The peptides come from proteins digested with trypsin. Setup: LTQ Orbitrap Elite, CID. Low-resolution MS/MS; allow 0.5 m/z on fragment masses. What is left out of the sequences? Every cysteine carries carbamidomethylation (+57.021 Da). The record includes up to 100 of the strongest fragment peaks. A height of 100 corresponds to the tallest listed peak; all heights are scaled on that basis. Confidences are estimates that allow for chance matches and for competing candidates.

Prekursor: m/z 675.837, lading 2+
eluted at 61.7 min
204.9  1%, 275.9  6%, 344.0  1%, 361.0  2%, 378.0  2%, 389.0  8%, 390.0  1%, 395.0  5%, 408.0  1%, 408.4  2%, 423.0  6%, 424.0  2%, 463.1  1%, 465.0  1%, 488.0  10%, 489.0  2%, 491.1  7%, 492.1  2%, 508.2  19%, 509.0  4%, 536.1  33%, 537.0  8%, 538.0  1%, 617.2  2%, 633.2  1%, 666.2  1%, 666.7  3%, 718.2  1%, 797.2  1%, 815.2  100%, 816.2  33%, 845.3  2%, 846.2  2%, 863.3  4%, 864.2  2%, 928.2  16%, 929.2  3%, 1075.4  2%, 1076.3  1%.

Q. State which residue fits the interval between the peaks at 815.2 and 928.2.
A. That is a gap of 113.0, so it matches leucine or isoleucine (L/I) (residue mass 113.1).

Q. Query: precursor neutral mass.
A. Taking the proton mass 1.00728 off the m/z and then multiplying by 2 gives 1349.659 Da.

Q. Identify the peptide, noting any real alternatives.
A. FGAFLPTEPSER 99%

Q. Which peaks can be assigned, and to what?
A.
b3	275.9
a4	395.0
b4	423.0
b4 isotope	424.0
y4	488.0
y4 isotope	489.0
a5	508.2
b5	536.1
b5 isotope	537.0
b6	633.2
prec-H2O 2+	666.7
y7	815.2
y7 isotope	816.2
b8-H2O	845.3
b8	863.3
b8 isotope	864.2
y8	928.2
y8 isotope	929.2
y9	1075.4
y9 isotope	1076.3